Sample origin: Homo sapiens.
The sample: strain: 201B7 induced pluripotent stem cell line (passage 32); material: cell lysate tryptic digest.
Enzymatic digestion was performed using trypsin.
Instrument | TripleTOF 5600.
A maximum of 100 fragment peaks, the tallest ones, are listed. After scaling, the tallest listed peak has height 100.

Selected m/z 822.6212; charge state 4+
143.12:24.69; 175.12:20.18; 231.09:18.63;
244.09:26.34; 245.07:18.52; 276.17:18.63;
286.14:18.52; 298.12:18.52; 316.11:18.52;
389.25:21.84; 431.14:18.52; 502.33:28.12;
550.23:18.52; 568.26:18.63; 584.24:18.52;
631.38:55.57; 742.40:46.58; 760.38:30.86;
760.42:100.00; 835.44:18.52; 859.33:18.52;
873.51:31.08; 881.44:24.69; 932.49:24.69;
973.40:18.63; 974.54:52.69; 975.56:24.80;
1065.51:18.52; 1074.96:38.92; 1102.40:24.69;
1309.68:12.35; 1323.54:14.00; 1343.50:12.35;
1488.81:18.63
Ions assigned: 143.12 [a2]; 175.12 [y1]; 244.09 [int(NE)]; 276.17 [y2]; 286.14 [b3]; 389.25 [y3]; 502.33 [y4]; 631.38 [y5]; 742.40 [y6-H2O]; 760.42 [y6]; 859.33 [b8]; 873.51 [y7]; 974.54 [y8]; 1074.96 [b20-H2O²⁺]; 1102.40 [b10]
Proposed sequence: VADEDDVDNEEAALLHEEATM[+15.9949]TIEELLTR - 0.90
Mods: oxidation on M21
Precursor error: -14.5 ppm
Share of listed intensity explained: 59%
Bonds covered: 11 of 28
Source protein: Protein phosphatase 1G (PPM1G, O15355)
Location: 131-159
Protein's organism: Homo sapiens
Observed mass: 3286.456 Da
Stretches of unproven order: V1-D3, E4-D8, N9-E10, E11-M21